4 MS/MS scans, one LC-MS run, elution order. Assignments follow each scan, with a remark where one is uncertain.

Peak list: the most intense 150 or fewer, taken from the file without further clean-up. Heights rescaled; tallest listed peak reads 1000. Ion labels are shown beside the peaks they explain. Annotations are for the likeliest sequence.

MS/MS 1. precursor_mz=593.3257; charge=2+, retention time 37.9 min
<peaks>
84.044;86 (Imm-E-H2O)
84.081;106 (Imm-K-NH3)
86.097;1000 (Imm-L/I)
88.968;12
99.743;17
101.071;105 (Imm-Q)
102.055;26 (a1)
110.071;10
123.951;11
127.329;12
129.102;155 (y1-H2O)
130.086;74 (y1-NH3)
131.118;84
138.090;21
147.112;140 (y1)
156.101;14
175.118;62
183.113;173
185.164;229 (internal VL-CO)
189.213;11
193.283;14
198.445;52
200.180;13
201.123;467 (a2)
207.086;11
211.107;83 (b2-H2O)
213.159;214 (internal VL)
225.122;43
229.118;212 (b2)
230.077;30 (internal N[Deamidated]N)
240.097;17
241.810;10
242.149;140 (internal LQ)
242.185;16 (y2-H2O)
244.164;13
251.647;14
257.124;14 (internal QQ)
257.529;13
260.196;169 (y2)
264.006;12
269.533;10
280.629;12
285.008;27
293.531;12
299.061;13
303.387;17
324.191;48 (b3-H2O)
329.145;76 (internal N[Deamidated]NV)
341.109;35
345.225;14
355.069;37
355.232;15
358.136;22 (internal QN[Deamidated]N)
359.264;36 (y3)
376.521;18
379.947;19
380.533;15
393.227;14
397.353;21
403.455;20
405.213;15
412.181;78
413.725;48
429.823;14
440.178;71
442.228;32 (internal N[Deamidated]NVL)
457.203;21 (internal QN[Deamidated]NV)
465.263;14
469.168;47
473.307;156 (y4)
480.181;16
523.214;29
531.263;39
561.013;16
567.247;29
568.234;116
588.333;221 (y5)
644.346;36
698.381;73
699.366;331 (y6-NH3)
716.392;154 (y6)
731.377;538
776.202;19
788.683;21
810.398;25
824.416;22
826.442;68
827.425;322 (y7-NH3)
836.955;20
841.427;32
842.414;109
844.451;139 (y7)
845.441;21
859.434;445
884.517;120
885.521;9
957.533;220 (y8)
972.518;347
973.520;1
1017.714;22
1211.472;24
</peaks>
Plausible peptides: {"EVLQQN[Deamidated]NVLK": "fairly high"}
Modified residues: deamidation on N6 | Theoretical neutral mass: 1184.6401 Da | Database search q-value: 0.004 | Neutral mass: 1184.637 Da

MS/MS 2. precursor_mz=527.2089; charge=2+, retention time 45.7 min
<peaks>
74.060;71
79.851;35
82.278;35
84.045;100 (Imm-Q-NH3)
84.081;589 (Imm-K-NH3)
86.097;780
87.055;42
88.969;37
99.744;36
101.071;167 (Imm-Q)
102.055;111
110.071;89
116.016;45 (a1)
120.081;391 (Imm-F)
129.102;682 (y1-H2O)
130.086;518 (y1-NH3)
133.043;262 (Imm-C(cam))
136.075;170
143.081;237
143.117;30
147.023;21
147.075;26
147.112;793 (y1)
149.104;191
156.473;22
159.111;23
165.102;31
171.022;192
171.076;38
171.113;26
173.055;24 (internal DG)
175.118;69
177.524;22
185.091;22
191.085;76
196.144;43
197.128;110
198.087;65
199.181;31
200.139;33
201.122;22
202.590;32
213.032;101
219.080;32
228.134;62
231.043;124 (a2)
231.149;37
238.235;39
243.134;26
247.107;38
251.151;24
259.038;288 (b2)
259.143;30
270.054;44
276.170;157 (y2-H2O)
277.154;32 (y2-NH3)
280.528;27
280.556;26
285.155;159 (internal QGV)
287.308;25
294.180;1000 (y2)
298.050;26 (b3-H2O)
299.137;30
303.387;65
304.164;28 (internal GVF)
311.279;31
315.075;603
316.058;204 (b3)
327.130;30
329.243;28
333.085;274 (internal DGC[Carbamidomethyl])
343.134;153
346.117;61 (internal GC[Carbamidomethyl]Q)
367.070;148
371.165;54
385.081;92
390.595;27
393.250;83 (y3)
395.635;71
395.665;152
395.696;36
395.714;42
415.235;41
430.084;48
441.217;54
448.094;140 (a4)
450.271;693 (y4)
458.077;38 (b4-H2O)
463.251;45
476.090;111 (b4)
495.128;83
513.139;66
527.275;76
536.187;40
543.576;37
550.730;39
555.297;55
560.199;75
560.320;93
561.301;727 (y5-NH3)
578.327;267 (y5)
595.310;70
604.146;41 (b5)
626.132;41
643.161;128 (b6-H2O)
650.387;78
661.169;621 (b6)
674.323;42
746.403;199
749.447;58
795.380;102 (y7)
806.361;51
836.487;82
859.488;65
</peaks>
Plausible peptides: {"C[Pyro-carbamidomethyl]DGC[Carbamidomethyl]QGVFK": "medium"}
Neutral mass: 1052.403 Da

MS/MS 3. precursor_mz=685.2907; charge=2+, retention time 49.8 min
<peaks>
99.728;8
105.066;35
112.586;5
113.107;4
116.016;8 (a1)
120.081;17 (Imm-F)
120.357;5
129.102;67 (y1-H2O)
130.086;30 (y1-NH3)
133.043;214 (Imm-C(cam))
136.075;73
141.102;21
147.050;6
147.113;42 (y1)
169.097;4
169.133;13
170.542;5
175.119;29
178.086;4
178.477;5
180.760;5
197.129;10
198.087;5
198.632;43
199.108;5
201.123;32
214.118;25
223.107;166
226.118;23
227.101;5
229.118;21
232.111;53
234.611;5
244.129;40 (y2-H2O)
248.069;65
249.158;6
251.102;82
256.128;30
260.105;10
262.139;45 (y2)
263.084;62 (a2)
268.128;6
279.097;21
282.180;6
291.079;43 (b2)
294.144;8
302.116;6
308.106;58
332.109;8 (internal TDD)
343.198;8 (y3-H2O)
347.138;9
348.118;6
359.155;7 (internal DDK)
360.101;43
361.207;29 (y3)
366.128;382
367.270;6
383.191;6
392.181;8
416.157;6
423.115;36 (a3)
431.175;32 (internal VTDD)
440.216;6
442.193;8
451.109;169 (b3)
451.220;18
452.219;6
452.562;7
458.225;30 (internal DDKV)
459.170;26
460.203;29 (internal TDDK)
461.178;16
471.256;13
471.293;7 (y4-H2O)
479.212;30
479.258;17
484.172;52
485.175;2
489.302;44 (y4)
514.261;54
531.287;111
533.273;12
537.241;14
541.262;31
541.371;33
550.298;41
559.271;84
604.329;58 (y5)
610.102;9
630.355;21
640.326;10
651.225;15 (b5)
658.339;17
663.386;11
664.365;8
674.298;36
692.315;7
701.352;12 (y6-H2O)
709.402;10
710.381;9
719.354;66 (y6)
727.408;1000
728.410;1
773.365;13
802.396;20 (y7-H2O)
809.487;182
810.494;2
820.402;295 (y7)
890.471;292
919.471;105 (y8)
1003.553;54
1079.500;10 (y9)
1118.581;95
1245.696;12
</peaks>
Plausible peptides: {"C[Pyro-carbamidomethyl]FC[Carbamidomethyl]VTDDKVDK": "medium"}
Neutral mass: 1368.567 Da

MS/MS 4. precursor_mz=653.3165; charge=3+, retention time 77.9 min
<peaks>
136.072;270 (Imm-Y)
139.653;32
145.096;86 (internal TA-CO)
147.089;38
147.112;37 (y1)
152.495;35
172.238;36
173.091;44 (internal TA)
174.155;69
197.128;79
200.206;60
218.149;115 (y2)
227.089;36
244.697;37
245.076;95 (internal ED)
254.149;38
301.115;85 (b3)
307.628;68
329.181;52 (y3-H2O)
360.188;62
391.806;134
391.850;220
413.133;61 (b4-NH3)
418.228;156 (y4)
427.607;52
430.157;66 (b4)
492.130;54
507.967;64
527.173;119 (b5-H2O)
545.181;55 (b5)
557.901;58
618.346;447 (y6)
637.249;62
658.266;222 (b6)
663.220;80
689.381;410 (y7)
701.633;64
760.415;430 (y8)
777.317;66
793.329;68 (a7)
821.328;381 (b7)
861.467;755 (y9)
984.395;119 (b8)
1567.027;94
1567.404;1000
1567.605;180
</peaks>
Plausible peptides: {"N[Deamidated]GQEDIYYLTAASIAEAK": "fairly high"}
Modified residues: deamidation on N1 | Theoretical neutral mass: 1956.9317 Da | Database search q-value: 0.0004 | Neutral mass: 1956.928 Da

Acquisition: Sample origin: Schistosoma mansoni. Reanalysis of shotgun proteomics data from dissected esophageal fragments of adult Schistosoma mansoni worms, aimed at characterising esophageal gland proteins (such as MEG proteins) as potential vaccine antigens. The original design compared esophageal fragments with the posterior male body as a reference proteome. Enzyme: trypsin. The peptides were measured on Q Exactive HF.